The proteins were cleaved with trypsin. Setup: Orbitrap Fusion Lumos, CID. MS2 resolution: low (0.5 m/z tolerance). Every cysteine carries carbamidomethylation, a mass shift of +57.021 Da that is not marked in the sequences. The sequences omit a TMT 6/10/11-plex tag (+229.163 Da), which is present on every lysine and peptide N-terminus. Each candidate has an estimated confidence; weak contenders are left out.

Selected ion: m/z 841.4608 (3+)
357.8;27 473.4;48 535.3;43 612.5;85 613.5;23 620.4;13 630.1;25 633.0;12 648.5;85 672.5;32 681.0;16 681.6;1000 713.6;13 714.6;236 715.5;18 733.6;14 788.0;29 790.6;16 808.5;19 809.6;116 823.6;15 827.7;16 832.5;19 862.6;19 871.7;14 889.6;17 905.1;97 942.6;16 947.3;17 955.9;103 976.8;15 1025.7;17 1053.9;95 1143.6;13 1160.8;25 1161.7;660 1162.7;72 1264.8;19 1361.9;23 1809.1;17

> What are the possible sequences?
* LQVYEGGGQPPPQDLPGSPK, probability 99%

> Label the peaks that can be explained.
ion	m/z
y11^2	681.6
b9	1161.7
y5	714.6
y6-H2O	809.6
b15^2	905.1
b9 iso1	1162.7
y2	473.4
y11-H2O^2	672.5
y5^2	357.8
b10^2	630.1
y11	1361.9
y10	1264.8
b5	862.6
b15	1809.1
y6	827.7
y7	942.6
b4	733.6

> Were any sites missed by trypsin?
No missed cleavages.

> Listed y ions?
y2, y5, y6, y7, y10 and y11.

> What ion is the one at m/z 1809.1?
The ion at m/z 1809.1 is b15, corresponding to the first 15 residues (LQVYEGGGQPPPQDL), charge 1+.